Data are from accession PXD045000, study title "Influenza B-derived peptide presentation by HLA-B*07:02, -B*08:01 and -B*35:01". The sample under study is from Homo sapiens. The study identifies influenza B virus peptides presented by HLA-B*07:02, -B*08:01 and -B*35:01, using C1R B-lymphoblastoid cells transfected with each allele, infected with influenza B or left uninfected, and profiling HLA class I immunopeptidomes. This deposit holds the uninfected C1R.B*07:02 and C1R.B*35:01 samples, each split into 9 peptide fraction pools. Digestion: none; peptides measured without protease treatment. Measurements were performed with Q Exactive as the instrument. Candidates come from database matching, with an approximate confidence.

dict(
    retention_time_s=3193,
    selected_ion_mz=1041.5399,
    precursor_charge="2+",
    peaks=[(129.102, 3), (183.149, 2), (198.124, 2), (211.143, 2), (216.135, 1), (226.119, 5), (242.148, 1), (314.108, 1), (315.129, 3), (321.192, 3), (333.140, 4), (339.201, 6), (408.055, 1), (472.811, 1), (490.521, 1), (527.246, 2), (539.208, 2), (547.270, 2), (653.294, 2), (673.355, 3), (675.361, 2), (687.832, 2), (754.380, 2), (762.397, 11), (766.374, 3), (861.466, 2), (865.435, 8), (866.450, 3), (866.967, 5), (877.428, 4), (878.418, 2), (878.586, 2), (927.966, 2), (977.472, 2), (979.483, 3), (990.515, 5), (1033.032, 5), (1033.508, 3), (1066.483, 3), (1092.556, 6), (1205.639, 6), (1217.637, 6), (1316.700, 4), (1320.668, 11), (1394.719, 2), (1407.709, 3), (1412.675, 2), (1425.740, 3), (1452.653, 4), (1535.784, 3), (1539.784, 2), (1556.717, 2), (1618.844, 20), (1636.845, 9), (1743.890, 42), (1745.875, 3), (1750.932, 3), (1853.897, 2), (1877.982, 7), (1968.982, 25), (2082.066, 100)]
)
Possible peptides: {"IPQPSNEVNLLDSKTIQGE": 0.99}
Elemental formula: C89H148N24O33
Calculated monoisotopic mass: 2081.0641 Da
Precursor mass error: +0.6 ppm
Intensity explained: 85%
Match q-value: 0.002
Organism: Homo sapiens
Order not fixed by the main ion series: P4-E7, G18-E19
Peaks accounted for:
183.149: a2
198.124: internal-PQ-CO
211.143: b2
216.135: internal-SK
226.119: internal-PQ
242.148: internal-IQ
315.129: y3-H2O
321.192: b3-H2O
333.140: y3
339.201: b3
527.246: internal-PSNEV
547.270: y5
675.361: y6
762.397: y7
766.374: b7
865.435: b8
866.967: b16-NH3(2+)
877.428: y8
927.966: y17-NH3(2+)
979.483: b9
990.515: y9
1033.032: prec-NH3(2+)
1092.556: b10
1205.639: b11
1217.637: y11
1316.700: y12
1320.668: b12
1407.709: b13
1535.784: b14
1618.844: b15-H2O
1636.845: b15
1743.890: y16
1853.897: y17-H2O
1877.982: b17
1968.982: y18
2082.066: prec